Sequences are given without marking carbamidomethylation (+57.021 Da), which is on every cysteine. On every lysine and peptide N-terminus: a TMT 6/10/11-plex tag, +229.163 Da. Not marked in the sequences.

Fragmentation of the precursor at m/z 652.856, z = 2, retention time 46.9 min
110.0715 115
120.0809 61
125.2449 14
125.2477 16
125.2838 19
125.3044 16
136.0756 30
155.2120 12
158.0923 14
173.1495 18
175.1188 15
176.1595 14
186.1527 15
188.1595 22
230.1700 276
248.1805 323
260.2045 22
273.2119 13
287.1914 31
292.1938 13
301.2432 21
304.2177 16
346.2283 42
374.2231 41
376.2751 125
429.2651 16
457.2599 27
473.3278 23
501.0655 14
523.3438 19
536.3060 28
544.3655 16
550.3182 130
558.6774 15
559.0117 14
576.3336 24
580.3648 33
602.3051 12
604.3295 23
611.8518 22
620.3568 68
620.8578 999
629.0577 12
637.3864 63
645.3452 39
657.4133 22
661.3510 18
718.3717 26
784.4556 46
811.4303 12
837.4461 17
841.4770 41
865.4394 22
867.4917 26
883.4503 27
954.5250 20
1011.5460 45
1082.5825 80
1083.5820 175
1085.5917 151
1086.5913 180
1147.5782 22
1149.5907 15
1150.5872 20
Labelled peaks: 376.2751 -> y(1) +K; 523.3438 -> y(2) +F; 580.3648 -> y(3) +G; 637.3864 -> y(4) +G; 784.4556 -> y(5) +F; 287.1914 -> b(1) +G; 374.2231 -> b(2) +S; 620.3568 -> y(4)-NH3; 867.4917 -> y(6)-CH4SO; 954.5250 -> y(7)-CH4SO; 457.2599 -> b(3)-CH4SO; 604.3295 -> b(4)-CH4SO; 661.3510 -> b(5)-CH4SO; 718.3717 -> b(6)-CH4SO; 865.4394 -> b(7)-CH4SO; 346.2283 -> a(2); 620.8578 -> prec-CH4SO(2+); 120.0809 -> F immonium; 230.1700 -> intact tag
Best hit: GSM[+15.9949]FGGFK
Posterior probability: 90%
Calculated mass: 1303.7000 Da | Matched intensity: 51% | Backbone bonds with an ion: 7 of 7 | Species: Gadus morhua | Precursor neutral mass: 1303.697 Da | Order taken from the database: none

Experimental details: The sample was taken from Gadus morhua. The digest was prepared with trypsin. Instrument used: Q Exactive. Fragmentation used: HCD.